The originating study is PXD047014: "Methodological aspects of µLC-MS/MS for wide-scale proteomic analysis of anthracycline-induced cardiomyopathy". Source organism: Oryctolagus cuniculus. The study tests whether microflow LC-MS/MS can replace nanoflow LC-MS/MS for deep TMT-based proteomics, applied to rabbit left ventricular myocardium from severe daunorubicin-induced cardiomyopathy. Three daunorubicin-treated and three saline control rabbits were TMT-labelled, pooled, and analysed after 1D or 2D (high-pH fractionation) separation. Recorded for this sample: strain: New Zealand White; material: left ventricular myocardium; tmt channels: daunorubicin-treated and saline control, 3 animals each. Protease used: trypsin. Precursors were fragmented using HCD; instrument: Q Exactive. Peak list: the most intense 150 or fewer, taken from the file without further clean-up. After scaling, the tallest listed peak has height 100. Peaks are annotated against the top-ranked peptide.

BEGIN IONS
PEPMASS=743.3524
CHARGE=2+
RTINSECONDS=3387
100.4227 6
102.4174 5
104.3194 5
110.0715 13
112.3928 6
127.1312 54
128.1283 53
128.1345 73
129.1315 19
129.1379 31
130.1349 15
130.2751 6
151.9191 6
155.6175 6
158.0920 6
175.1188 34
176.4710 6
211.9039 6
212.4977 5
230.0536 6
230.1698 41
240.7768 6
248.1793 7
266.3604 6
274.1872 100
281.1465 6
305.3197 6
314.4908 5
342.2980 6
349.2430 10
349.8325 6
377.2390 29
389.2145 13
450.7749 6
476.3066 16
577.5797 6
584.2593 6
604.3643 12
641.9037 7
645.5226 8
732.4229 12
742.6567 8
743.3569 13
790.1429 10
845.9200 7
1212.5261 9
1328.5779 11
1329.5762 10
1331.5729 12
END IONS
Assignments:
175.1188: y1 +R
274.1872: y2 +V
389.2145: y3 +D
377.2390: b1 +[TMT6plex]-F
476.3066: b2 +V
604.3643: b3 +Q
732.4229: b4 +Q
1212.5261: b8
158.0920: y1-NH3
349.2430: a1
743.3569: precursor++
230.1698: intact tag
127.1312: reporter
128.1283: reporter
128.1345: reporter
129.1315: reporter
129.1379: reporter
130.1349: reporter
Suggested sequence: [TMT6plex]-FVQQC[Methylthio]TDDVR (highly likely)
Mods: a TMT 6/10/11-plex tag on the N-terminus and methylthio (MMTS) blocking on C5
Formula: C59[13C]4H101N16[15N]O20S2
Calculated mass: 1484.6955 Da
Error: -3.5 ppm
Bonds covered: 7 of 9
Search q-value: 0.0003
Stretches of unproven order: C5-D7